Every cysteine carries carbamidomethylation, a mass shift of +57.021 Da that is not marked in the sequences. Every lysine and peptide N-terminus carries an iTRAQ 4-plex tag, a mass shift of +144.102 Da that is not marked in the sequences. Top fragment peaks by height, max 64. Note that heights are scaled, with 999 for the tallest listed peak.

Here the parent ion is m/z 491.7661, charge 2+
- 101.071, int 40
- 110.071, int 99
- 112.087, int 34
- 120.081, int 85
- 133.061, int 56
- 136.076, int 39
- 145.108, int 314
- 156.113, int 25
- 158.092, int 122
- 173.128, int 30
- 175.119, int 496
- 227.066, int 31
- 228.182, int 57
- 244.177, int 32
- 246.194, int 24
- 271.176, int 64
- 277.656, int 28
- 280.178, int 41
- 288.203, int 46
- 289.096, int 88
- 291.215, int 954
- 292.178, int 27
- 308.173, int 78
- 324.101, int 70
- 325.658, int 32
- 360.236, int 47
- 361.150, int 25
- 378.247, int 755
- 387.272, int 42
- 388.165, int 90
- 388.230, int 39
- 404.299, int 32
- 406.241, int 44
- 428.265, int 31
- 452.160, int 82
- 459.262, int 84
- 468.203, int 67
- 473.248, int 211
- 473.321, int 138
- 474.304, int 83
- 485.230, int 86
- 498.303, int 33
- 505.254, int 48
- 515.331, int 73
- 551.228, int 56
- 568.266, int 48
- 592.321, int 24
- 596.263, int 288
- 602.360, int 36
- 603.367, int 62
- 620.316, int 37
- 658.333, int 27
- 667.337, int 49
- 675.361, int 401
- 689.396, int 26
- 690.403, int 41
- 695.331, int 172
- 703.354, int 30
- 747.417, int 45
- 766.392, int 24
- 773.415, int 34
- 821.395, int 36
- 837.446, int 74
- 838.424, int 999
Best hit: YCAGVLR (0.65) / YCAGLVR (0.10)
Measured neutral mass: 981.518 Da
Interpreted peaks, assuming the first:
imm(R-NH3)	112.087
imm(Y)	136.076
intact tag	145.108
y1-NH3	158.092
y1	175.119
y2-NH3	271.176
a1	280.178
y2	288.203
internal CAG	289.096
b1	308.173
y3	387.272
internal CAGV	388.165
b2	468.203
y5-NH3	498.303
y5	515.331
a4	568.266
b4	596.263
y6-NH3	658.333
a5	667.337
y6	675.361
b5	695.331

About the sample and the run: Sample origin: Mus musculus. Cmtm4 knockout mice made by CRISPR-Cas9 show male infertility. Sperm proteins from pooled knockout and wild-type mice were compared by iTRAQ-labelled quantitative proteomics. Digested with trypsin. The instrument was Q Exactive.